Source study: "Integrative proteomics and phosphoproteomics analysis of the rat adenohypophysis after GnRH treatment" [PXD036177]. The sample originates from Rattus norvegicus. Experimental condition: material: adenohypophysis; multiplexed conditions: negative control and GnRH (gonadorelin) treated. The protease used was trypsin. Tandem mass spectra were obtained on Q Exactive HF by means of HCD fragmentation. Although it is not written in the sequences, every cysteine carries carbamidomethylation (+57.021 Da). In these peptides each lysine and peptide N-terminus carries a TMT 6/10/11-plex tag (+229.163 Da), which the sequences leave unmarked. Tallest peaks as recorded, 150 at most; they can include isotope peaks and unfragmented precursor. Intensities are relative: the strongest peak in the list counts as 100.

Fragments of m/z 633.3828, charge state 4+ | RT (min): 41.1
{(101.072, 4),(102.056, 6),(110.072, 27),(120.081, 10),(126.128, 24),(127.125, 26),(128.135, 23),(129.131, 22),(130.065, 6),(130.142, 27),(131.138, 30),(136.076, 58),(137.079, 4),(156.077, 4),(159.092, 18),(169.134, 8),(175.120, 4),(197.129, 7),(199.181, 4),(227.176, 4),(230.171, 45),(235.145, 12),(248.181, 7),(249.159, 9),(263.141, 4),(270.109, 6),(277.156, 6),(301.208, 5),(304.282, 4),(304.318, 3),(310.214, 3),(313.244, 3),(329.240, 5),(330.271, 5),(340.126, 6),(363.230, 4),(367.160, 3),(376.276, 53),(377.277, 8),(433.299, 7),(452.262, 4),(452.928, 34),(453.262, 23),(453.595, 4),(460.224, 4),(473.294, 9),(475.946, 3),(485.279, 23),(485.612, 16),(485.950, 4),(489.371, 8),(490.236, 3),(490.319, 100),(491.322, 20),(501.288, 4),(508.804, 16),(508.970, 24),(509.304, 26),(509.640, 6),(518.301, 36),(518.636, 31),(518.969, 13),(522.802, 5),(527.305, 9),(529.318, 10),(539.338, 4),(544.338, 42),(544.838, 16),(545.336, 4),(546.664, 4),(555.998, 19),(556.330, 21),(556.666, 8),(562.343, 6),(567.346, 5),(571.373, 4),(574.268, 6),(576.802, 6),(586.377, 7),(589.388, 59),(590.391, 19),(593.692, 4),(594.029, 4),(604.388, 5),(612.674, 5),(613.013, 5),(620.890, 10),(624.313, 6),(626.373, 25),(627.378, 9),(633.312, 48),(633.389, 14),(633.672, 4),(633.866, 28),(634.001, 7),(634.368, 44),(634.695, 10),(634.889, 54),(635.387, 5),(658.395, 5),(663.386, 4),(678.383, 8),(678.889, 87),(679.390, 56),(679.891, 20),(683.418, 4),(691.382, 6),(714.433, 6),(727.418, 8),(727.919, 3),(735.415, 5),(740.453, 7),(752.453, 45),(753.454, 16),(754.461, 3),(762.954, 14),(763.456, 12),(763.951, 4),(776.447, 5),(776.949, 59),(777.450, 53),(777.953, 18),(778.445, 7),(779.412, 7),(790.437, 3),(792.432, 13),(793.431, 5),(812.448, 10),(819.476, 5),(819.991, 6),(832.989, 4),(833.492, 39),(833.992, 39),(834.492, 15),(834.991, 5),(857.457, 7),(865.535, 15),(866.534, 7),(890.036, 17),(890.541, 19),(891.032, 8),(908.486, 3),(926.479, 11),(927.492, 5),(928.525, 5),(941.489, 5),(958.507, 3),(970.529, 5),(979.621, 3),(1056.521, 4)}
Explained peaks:
| m/z | ion |
|---|---|
| 376.276 | y1+ +K |
| 490.319 | y2+ +N |
| 589.388 | y3+ +V |
| 752.453 | y4+ +Y |
| 865.535 | y5+ +L |
| 329.240 | b1+ +V |
| 567.346 | b3+ +TH |
| 544.338 | b5++ +YK |
| 363.230 | b5+++ |
| 678.889 | b8++ +PGD |
| 452.928 | b8+++ |
| 727.418 | b9++ +P |
| 485.279 | b9+++ |
| 776.949 | b10++ +V |
| 518.301 | b10+++ |
| 833.492 | b11++ +I |
| 555.998 | b11+++ |
| 890.036 | b12++ +L |
| 593.692 | b12+++ |
| 473.294 | y2-NH3+ |
| 169.134 | PV-CO internal |
| 197.129 | PV internal |
| 199.181 | IL-CO internal |
| 227.176 | IL internal |
| 235.145 | YV-CO internal |
| 249.159 | LY-CO internal |
| 263.141 | YV internal |
| 270.109 | PGD internal |
| 277.156 | LY internal |
| 310.214 | PVI internal |
| 367.160 | PGDP internal |
| 110.072 | imm(H) |
| 136.076 | imm(Y) |
| 230.171 | tag ion |
| 126.128 | tag reporter |
| 127.125 | tag reporter |
| 128.135 | tag reporter |
| 129.131 | tag reporter |
| 130.142 | tag reporter |
| 131.138 | tag reporter |
| 137.079 | imm(Y) isotope |
| 377.277 | y1+ isotope |
| 453.262 | b8+++ isotope |
| 453.595 | b8+++ 2nd isotope |
| 485.612 | b9+++ isotope |
| 485.950 | b9+++ 2nd isotope |
| 491.322 | y2+ isotope |
| 518.636 | b10+++ isotope |
| 518.969 | b10+++ 2nd isotope |
| 544.838 | b5++ isotope |
| 545.336 | b5++ 2nd isotope |
| 556.330 | b11+++ isotope |
| 556.666 | b11+++ 2nd isotope |
| 590.391 | y3+ isotope |
| 594.029 | b12+++ isotope |
| 679.390 | b8++ isotope |
| 679.891 | b8++ 2nd isotope |
| 727.919 | b9++ isotope |
| 753.454 | y4+ isotope |
| 754.461 | y4+ 2nd isotope |
| 777.450 | b10++ isotope |
| 777.953 | b10++ 2nd isotope |
| 833.992 | b11++ isotope |
| 834.492 | b11++ 2nd isotope |
| 834.991 | b11++ 3rd isotope |
| 866.534 | y5+ isotope |
| 890.541 | b12++ isotope |
Top candidate: VTHYKPGDPVILYVNK
Est. probability: 99%
Modified residues: only the fixed ones; Elemental formula: C111[13C]12H195N24[15N]3O29; Theoretical neutral mass: 2529.4928 Da; Precursor error: +3.7 ppm; Explained intensity: 67%; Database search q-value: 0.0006; Species: Rattus norvegicus; Peptide ends: one end was not made by the enzyme; Order taken from the database: T2-H3, Y4-K5, P6-D8